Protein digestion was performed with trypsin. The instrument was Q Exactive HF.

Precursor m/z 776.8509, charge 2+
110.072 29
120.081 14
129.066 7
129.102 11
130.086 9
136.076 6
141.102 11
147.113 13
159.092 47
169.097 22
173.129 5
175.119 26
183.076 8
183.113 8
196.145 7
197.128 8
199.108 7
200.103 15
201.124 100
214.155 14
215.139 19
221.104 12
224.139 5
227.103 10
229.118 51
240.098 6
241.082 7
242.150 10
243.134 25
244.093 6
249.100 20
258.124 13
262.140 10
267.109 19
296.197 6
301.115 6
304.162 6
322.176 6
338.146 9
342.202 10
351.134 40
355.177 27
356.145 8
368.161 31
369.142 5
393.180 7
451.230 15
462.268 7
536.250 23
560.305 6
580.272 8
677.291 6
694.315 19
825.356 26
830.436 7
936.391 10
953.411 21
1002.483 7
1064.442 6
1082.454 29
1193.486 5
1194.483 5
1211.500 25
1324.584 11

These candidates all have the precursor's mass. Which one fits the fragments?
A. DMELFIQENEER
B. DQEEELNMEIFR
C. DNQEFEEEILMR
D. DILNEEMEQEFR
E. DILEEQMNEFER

E, sequence DILEEQMNEFER.

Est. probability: 99%
Explained peaks: 120.08 [F immonium], 175.12 [y1], 201.12 [a2], 215.14 [int(LE-CO)], 229.12 [b2], 243.13 [int(LE)], 244.09 [int(NE)], 304.16 [y2], 342.20 [b3], 451.23 [y3], 580.27 [y4], 677.29 [y5-NH3], 694.32 [y5], 825.36 [y6], 936.39 [y7-NH3], 953.41 [y7], 1064.44 [y8-H2O], 1082.45 [y8], 1193.49 [y9-H2O], 1194.48 [y9-NH3], 1211.50 [y9], 1324.58 [y10]